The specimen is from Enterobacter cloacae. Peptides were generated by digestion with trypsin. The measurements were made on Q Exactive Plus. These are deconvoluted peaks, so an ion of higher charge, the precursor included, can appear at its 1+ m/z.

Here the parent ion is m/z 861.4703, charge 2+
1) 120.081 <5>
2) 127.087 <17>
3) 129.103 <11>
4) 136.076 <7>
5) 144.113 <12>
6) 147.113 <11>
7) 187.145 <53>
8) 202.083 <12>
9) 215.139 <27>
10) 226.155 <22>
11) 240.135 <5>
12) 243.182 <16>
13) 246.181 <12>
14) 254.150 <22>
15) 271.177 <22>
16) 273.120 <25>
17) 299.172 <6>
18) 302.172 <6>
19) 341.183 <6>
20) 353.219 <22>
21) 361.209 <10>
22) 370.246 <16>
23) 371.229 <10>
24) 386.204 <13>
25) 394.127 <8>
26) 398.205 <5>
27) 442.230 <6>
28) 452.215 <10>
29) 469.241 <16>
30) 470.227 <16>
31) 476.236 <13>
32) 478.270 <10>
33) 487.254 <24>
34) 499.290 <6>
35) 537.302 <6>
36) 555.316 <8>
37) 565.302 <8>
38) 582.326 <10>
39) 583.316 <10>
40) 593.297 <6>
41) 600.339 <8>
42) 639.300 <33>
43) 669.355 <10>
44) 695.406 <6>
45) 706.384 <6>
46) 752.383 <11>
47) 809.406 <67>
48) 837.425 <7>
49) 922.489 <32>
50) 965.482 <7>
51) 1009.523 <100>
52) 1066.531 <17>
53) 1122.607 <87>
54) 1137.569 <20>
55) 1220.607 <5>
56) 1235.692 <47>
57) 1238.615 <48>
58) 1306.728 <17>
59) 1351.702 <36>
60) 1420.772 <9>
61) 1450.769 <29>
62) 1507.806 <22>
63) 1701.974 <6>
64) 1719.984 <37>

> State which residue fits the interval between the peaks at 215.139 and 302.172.
Gap 87.033: serine (S), residue mass 87.032.

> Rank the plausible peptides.
TLSNALLSLGIYDDVK, probability 0.99

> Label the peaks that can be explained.
y9+ 1009.523, y10+ 1122.607, y7+ 809.406, a2+ 187.145, y11+ 1235.692, y5+ 639.300, y8+ 922.489, b2+ 215.139, int. SNA 273.120, b5+ 487.254, y14+ 1507.806, y12+ 1306.728, b5-NH3+ 470.227, b5-H2O+ 469.241, int. LSNA 386.204, y4+ 476.236, y2+ 246.181, int. SN 202.083, y1-H2O+ 129.103, y1+ 147.113, y6+ 752.383, b6-H2O+ 582.326, int. LSLG 371.229, b6-NH3+ 583.316, y3+ 361.209, y13+ 1420.772, int. YDD 394.127, b6+ 600.339, imm Y 136.076, int. NAL 299.172, b7-H2O+ 695.406, b3+ 302.172, b4-H2O+ 398.205

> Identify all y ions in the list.
y1, y2, y3, y4, y5, y6, y7, y8, y9, y10, y11, y12, y13 and y14.

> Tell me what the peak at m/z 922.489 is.
That peak, m/z 922.489, is y8+: the last 8 residues (LGIYDDVK), charge 1+.